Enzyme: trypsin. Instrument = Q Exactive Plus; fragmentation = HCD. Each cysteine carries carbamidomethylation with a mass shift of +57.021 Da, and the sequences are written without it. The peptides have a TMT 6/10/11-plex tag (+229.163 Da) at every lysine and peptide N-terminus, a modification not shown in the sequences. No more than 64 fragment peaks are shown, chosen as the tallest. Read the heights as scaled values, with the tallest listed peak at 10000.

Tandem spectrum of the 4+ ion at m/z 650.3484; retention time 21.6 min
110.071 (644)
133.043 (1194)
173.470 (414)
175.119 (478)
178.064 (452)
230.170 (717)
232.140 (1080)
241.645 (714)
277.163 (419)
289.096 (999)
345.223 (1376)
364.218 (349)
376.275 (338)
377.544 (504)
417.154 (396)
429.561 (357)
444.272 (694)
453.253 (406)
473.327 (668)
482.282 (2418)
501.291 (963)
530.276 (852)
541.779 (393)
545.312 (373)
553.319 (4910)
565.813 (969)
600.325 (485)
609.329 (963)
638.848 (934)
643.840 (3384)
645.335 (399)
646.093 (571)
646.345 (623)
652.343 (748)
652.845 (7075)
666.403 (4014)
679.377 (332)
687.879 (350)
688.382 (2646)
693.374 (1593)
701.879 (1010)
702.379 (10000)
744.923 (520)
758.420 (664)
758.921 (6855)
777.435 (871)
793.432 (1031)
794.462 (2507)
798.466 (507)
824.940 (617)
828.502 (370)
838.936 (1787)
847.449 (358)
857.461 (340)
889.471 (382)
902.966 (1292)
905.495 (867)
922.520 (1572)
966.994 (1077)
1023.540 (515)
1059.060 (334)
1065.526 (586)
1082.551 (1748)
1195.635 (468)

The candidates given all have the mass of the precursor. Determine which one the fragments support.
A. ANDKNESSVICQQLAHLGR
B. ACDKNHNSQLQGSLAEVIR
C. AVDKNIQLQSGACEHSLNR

Answer: A, ANDKNESSVICQQLAHLGR. Matching the b and y ions to the spectrum gives 26 for A, 1 for B and 2 for C.

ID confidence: very high, 99%
Peak annotations: 702.379 is b9++, 652.845 is b8++, 758.921 is b10++, 553.319 is y5+, 666.403 is y6+, 643.840 is b8-H2O++, 688.382 is int. KNES, 794.462 is y7+, 482.282 is y4+, 838.936 is b11++, 1082.551 is y9+, 693.374 is b9-H2O++, 922.520 is y8+, 345.223 is y3+, 902.966 is b12++, 133.043 is imm. C(cam), 232.140 is y2+, 966.994 is b13++, 289.096 is int. CQ, 565.813 is b6++, 501.291 is b5++, 609.329 is b7++, 777.435 is y7-NH3+, 905.495 is y8-NH3+, 530.276 is b3+, 230.170 is intact tag, 241.645 is y4++, 444.272 is b4++, 110.071 is imm. H, 646.345 is precursor-NH3++++ 13C, 1065.526 is y9-NH3+, 646.093 is precursor-NH3++++, 1023.540 is b14++, 600.325 is b7-H2O++, 175.119 is y1+, 1195.635 is y10+, 277.163 is y5++, 453.253 is y8-NH3++, 417.154 is int. CQQ, 541.779 is y9++, 1059.060 is b15++